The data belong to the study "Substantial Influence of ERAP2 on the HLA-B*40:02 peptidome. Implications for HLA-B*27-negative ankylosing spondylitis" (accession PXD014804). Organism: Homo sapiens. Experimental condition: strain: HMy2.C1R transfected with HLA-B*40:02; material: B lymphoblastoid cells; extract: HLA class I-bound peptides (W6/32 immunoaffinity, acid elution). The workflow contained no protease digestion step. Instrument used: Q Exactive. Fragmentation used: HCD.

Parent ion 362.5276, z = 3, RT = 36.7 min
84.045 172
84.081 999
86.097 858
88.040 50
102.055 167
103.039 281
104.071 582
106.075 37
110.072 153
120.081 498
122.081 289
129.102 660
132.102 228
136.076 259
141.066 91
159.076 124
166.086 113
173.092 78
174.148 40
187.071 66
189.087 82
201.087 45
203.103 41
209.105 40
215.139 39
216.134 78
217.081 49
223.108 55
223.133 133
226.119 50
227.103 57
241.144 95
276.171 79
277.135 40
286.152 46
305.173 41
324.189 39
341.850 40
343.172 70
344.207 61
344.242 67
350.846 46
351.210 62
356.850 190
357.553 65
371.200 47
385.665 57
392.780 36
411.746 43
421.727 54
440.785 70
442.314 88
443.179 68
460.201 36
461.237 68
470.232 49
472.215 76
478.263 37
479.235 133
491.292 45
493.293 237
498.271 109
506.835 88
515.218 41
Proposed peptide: KDTDKFKGF (almost certain)
PTMs: none | Calculated mass: 1084.5553 Da | Error: +5.2 ppm | Bond coverage: 7 of 8 | Protein match: Eukaryotic translation initiation factor 4H (EIF4H, Q15056) | Protein's organism: Homo sapiens | Stretches of unproven order: F6-K7
What each peak is: Imm-K-NH3 (84.081) | Imm-F (120.081) | precursor-NH3+++ (356.850) | y8++ (479.235) | y1+ (166.086) | y4+ (498.271) | a2+ (216.134) | b3++ (173.092) | b4-NH3+ (443.179) | b2-NH3+ (227.103) | y2+ (223.108) | y7++ (421.727) | b2-H2O+ (226.119) | Imm-D (88.040) | y8-H2O++ (470.232) | y6++ (371.200) | y5-NH3++ (305.173) | b4+ (460.201)